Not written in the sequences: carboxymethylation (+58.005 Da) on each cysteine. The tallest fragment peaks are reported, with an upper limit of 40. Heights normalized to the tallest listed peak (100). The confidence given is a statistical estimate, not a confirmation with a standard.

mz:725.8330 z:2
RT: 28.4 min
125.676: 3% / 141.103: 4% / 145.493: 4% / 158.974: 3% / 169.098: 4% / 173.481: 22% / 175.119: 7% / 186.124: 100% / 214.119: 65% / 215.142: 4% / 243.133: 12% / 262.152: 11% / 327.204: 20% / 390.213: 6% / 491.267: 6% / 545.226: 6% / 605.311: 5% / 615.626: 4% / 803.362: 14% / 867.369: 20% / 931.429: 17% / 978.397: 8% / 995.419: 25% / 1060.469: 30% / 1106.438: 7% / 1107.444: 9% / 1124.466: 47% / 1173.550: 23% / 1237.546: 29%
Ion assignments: 175.12 = y1, 262.15 = y2, 390.21 = y3, 491.27 = y4, 605.31 = y5, 867.37 = y7, 995.42 = y8, 1124.47 = y9, 1237.55 = y10, 214.12 = b2, 327.20 = b3, 803.36 = y7-CH4SO, 931.43 = y8-CH4SO, 978.40 = y8-NH3, 1060.47 = y9-CH4SO, 1106.44 = y9-H2O, 1107.44 = y9-NH3, 1173.55 = y10-CH4SO, 186.12 = a2, 215.14 = int IE-CO, 243.13 = int IE
Likeliest peptide: NVIEQS(+27.99)M(+15.99)NTQSR - 0.80; or NVIEQSM(+15.99)NT(+27.99)QSR - 0.05
Positional isomers that this scan does not fully resolve.
Protein: Uncharacterized protein (MEDL_48358, A0A8S3TQ41) | Taxon: Mytilus edulis

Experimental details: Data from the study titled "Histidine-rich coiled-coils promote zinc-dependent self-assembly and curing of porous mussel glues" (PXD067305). Source organism: Mytilus edulis. Digestion of the proteins employed trypsin. Measurements were performed with Orbitrap Fusion as the instrument.